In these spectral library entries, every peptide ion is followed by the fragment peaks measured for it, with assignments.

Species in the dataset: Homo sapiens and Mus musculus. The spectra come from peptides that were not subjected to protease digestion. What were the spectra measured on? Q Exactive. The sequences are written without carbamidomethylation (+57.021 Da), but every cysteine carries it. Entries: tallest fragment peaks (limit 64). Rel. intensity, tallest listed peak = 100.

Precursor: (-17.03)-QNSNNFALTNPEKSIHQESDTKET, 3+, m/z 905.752
  102.0552(7) = y1-H2O
  110.0709(10) = H immonium
  120.0808(22) = F immonium
  129.1019(39)
  178.0525(14)
  185.0917(6)
  210.0244(5)
  213.0867(7)
  226.0815(9) = b2
  230.1496(10) = internal TK
  231.0965(19) = y2-H2O
  240.1327(5)
  313.1138(5) = b3
  377.2025(6) = y3
  398.1656(12)
  478.2496(15) = y4
  496.1785(8)
  507.1443(6)
  524.1726(17) = b5-NH3
  541.1974(27) = b5
  550.2590(17)
  621.2969(7)
  643.2445(6)
  671.2410(10) = b6-NH3
  688.2651(67) = b6
  742.2800(8) = b7-NH3
  755.3607(6)
  759.3032(12) = b7
  814.8771(13)
  815.3933(6)
  826.3661(7)
  854.8860(5)
  866.3951(7)
  871.9070(8) = y15^2+
  872.3942(11) = b8
  890.4258(9)
  894.7369(6)
  900.0704(6) = precursor-NH3^3+
  900.4126(13) = precursor-NH3^3+ isotope
  915.4130(5)
  920.4229(6)
  922.4332(21) = y16^2+
  937.4116(11) = y8
  946.9413(6)
  979.9634(5)
  1005.4736(6)
  1037.4871(7)
  1045.0071(5)
  1074.4698(8) = y9
  1079.5193(5) = y19-NH3^2+
  1145.5349(5)
  1152.5184(5)
  1170.5044(6)
  1366.6040(5)
  1402.6765(5) = y12
  1724.7859(16) = y15-H2O
  1908.8981(17)
  1956.9520(37) = y17
  2026.9718(64)
  2174.0391(24)
  2238.0005(24) = b20
  2467.1013(19)
  2578.1667(24) = b23-H2O
  2715.2290(100) = precursor
Confidence in the match: secure

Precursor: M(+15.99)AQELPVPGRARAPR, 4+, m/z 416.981
  101.0713(4) = Q immonium
  102.0555(3) = E immonium
  111.1172(9)
  111.3018(2)
  120.0809(4)
  127.0867(8)
  129.1027(8)
  136.0758(2)
  136.7790(3)
  142.5204(2)
  155.0810(3) = b2-CH4SO
  169.1334(10) = internal PV-CO
  191.0849(9) = a2
  191.1018(4)
  197.1283(5) = internal PV
  210.0876(4)
  219.0803(5) = b2
  272.1682(3) = y2
  289.4179(2)
  294.1066(2)
  294.1785(5) = y8^3+
  304.9907(3)
  329.1481(3)
  344.9761(6)
  346.9345(3)
  346.9734(27)
  398.7858(5)
  398.8382(11)
  399.8367(3)
  410.7439(3)
  418.9953(5)
  419.7536(6)
  423.2435(3)
  423.7394(3)
  440.2642(5) = y12^3+
  470.9399(3)
  476.9411(6)
  486.2772(5)
  488.1257(3)
  490.2956(7) = y9^2+
  503.9567(3)
  506.6286(6) = y14^3+
  510.2916(7)
  517.8161(7)
  525.2663(9) = b5-CH4SO
  539.3246(4)
  595.3666(9) = y11^2+
  659.8838(5) = y12^2+
  834.6002(12)
  863.4961(34) = y8-NH3
  880.5220(66) = y8
  1059.6174(25) = y10-NH3
  1076.6401(100) = y10
  1189.7244(21) = y11
  1300.7600(14) = y12-H2O
  1429.8074(50) = y13-NH3
  1446.8199(14) = y13
  1527.8563(68)
  1583.8662(24)
  1600.9009(62)
Confidence in the match: secure

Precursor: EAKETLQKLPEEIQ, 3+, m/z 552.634
  101.0690(7) = Q immonium
  102.0553(15) = a1
  106.0502(8)
  120.0807(3)
  129.1022(50)
  130.0499(76) = y1-NH3
  136.0757(2)
  147.0759(100) = y1
  155.0808(2)
  173.0919(3) = a2
  178.0530(6)
  195.1120(3)
  199.1076(8) = internal PE-CO
  201.0870(2) = b2
  207.1120(3)
  209.0917(2) = internal PE-H2O
  211.1435(2) = internal LP
  213.0870(3)
  215.1382(4) = internal TL
  227.1020(20) = internal PE
  240.1335(5)
  243.1336(3) = y2-NH3
  260.1600(7) = y2
  356.1439(29) = internal PEE
  422.2018(2)
  440.2132(7) = b4-H2O
  441.2283(4)
  451.2158(6)
  458.2215(3) = b4
  469.2283(13) = internal LPEE
  487.2503(4)
  541.2612(5) = b5-H2O
  559.2676(3) = b5
  597.3195(4)
  615.3009(3) = y5
  625.3276(3)
  654.3439(5) = b6-H2O
  656.3531(2)
  672.3535(5) = b6
  675.8651(2)
  690.3613(3) = b12-NH3^2+
  707.3651(3)
  713.4147(3)
  725.3826(4)
  732.4044(2)
  782.4017(4) = b7-H2O
  800.4133(4) = b7
  821.4441(2)
  895.4711(2)
  928.5007(3) = b8
  1005.5762(6)
  1006.5610(2)
  1023.5851(13) = b9-H2O
  1041.5879(9) = b9
  1042.5750(3)
  1250.6750(6) = b11-NH3
  1265.6356(4)
  1267.6946(6) = b11
  1360.7109(3)
  1368.7297(6) = a12
  1378.7118(13) = b12-H2O
  1396.7252(12) = b12
  1482.8137(4)
  1494.8051(4)
Confidence in the match: secure

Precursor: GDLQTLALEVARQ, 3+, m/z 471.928
  102.0554(21) = E immonium
  113.0598(23)
  115.0213(7)
  120.0808(8)
  127.0501(13)
  129.1016(9)
  130.0500(8) = y1-NH3
  131.0701(13)
  136.0758(6)
  145.0600(6) = a2
  147.0760(13) = y1
  157.1329(9) = internal LA-CO
  160.0424(21)
  173.0549(11) = b2
  178.0528(14)
  183.1125(12)
  185.1276(9) = internal LA
  187.1436(18) = internal TL-CO
  201.1234(21)
  210.0249(6)
  211.1185(6)
  215.1387(19) = internal TL
  216.1387(6)
  230.1126(6) = internal QT
  242.1493(15) = internal LQ
  243.1333(13) = internal LE
  248.0405(10)
  285.1553(6)
  286.1442(12)
  286.1758(6) = internal TLA
  301.1898(10)
  303.1755(12) = y2
  324.0307(8)
  325.1858(15) = internal LQT-H2O
  326.1699(7)
  337.2106(9)
  343.1956(6) = internal LQT
  345.2230(7)
  355.2182(11)
  356.2451(6)
  357.1778(11) = internal DLQ
  365.1615(8)
  374.2134(71) = y3
  419.2885(8)
  438.2452(6)
  440.2117(7)
  451.2288(10)
  453.3312(6)
  454.1548(36)
  454.2988(11)
  456.2566(10) = y4-NH3
  497.2314(6) = b5-H2O
  515.2446(8) = b5
  584.3101(27) = y5-H2O
  602.3252(100) = y5
  681.3491(8) = b7-H2O
  699.3631(7) = b7
  715.4086(36) = y6
  733.0713(10)
  786.4419(40) = y7
  899.5229(7) = y8
  1000.5618(7) = y9
  1110.6234(11) = y10-H2O
  1247.4436(9)
Confidence in the match: secure